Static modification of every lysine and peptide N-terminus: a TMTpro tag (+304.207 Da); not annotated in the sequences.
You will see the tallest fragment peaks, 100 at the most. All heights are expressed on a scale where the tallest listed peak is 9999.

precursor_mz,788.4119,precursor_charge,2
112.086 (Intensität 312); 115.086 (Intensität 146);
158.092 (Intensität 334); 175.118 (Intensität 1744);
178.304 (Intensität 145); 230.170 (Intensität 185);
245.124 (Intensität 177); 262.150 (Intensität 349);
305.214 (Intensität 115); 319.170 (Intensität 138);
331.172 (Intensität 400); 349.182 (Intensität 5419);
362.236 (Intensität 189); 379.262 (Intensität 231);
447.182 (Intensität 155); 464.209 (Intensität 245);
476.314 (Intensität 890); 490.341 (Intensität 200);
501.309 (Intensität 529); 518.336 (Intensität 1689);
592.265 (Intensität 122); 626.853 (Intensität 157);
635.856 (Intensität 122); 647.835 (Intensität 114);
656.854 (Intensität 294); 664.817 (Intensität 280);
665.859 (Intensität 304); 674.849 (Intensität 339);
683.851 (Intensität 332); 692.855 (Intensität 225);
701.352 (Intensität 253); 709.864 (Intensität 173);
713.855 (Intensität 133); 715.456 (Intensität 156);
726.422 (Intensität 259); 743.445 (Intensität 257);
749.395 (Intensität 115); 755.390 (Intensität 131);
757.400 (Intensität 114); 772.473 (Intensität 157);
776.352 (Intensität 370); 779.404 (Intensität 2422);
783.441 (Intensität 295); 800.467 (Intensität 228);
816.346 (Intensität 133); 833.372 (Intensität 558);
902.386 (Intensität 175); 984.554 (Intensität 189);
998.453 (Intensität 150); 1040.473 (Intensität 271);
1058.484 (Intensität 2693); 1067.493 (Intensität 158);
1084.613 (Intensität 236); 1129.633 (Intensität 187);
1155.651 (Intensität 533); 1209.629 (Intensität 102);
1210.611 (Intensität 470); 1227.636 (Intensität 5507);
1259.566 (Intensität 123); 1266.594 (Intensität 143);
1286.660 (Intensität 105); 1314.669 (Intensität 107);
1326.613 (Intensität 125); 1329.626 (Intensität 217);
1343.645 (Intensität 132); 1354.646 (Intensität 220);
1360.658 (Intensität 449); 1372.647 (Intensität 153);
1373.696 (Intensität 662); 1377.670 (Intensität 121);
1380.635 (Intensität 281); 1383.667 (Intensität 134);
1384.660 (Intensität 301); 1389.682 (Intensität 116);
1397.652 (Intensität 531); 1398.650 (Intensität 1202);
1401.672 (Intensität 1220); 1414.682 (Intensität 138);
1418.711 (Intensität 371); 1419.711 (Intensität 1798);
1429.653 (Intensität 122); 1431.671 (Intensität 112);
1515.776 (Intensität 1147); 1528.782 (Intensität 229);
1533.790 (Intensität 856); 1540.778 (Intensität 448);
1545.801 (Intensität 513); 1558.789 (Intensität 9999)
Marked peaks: 112.086 (Imm-R-NH3) | 158.092 (y1-NH3+) | 175.118 (y1+) | 245.124 (y2-NH3+) | 262.150 (y2+) | 305.214 (whole tag) | 331.172 (y3-H2O+) | 349.182 (y3+) | 362.236 (b1+) | 447.182 (y4-NH3+) | 464.209 (y4+) | 490.341 (a2+) | 501.309 (b2-NH3+) | 518.336 (b2+) | 592.265 (y5+) | 701.352 (b11++) | 715.456 (a4+) | 726.422 (b4-NH3+) | 743.445 (b4+) | 772.473 (a5+) | 776.352 (y7+) | 779.404 (precursor-H2O++) | 783.441 (b5-NH3+) | 800.467 (b5+) | 816.346 (y8-NH3+) | 833.372 (y8+) | 984.554 (b7+) | 1040.473 (y10-H2O+) | 1058.484 (y10+) | 1209.629 (b9-H2O+) | 1210.611 (b9-NH3+) | 1227.636 (b9+) | 1314.669 (b10+)
Sequence: GRPQGPSQDSSR (secure)
Mods: only the fixed ones
Cleavages seen: 9 of 11
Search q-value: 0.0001
Taxon: Mus musculus
Stretches of unproven order: P3-Q4, P6-S7

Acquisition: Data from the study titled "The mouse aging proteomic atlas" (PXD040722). The sample material stems from Mus musculus. Recorded for this sample: strain: C57BL/6J; genotype: wild type; mixed in run: ages 6, 15, 24 and 30 months. The enzyme used for digestion was trypsin. Recorded on Orbitrap Fusion Lumos.